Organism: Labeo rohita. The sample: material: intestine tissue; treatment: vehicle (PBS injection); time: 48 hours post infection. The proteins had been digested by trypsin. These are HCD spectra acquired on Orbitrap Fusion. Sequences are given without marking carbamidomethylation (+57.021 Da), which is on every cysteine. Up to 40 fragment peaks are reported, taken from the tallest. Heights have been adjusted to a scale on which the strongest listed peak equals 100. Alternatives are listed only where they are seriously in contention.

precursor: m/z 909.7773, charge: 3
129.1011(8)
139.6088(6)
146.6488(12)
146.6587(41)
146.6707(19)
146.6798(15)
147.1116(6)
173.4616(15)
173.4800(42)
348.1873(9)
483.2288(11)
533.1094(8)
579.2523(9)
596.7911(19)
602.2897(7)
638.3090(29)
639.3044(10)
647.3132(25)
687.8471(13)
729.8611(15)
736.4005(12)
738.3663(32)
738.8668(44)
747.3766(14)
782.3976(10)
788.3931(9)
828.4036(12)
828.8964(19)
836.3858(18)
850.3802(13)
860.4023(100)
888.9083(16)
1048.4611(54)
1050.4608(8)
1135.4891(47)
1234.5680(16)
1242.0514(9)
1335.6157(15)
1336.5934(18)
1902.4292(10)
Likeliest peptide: TNHIGHTGFLNTVTVSPDGSLCASGGK (high, 90%)
Modifications: only the fixed ones; Chemical formula: C115H183N35O40S; Calculated monoisotopic mass: 2726.3082 Da; Error: +0.7 ppm; Share of listed intensity explained: 47%; Backbone bonds with an ion: 11 of 26; Species: Labeo rohita; Order not shown by the fragments: T1-F9, L10-N11, P17-D18, G19-L21, C22-A23, S24-G26
Assignments: 147.11 -> y1 +K, 348.19 -> y4 +SGG, 579.25 -> y6 +CA, 836.39 -> y9 +GSL, 1048.46 -> y11 +PD, 1135.49 -> y12 +S, 1234.57 -> y13 +V, 1335.62 -> y14 +T, 483.23 -> b9++, 596.79 -> b11++ +LN, 647.31 -> b12++ +T, 747.38 -> b14++ +VT, 129.10 -> y1-H2O, 638.31 -> b12-H2O++, 687.85 -> b13-H2O++, 738.37 -> b14-H2O++, 738.87 -> b14-NH3++, 788.39 -> b15-NH3++